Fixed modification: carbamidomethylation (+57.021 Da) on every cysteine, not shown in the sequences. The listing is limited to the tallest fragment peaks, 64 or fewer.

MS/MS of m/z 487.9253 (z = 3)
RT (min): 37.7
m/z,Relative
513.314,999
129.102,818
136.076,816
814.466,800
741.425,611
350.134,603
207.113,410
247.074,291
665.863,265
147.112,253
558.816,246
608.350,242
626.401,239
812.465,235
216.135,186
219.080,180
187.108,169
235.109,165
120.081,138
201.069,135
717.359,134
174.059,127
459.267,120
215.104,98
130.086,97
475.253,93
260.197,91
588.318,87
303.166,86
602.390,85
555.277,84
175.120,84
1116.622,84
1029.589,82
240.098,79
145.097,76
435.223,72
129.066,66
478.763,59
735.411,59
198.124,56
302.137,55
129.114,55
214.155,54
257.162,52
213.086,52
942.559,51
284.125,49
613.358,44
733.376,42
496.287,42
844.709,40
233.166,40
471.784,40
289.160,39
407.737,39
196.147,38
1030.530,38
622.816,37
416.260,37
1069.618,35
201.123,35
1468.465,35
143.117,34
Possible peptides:
  MDVSSKPDLSAALK, probability 0.99
PTMs: none
Chemical formula: C62H108N16O22S
Calculated monoisotopic mass: 1460.7545 Da
Error: -0.3 ppm
Share of listed intensity explained: 36%
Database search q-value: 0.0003
Peak assignments:
129.102,y1-H2O
130.086,y1-NH3
147.112,y1
219.080,a2
247.074,b2
260.197,y2
303.166,internal SSK
407.737,y8++
471.784,y9++
555.277,internal PDLSAA
558.816,y11++
602.390,y6
608.350,y12++
665.863,y13++
814.466,y8
942.559,y9
1029.589,y10
1116.622,y11

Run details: The study covers Homo sapiens and Mus musculus. Recorded for this sample: strain: C57BL/6; material: cerebellum; genotype: Sacs knockout; extract: whole tissue lysate (8 M urea); method: Orbitrap Exploris 480. The sample was digested using trypsin. Spectra were acquired by HCD fragmentation.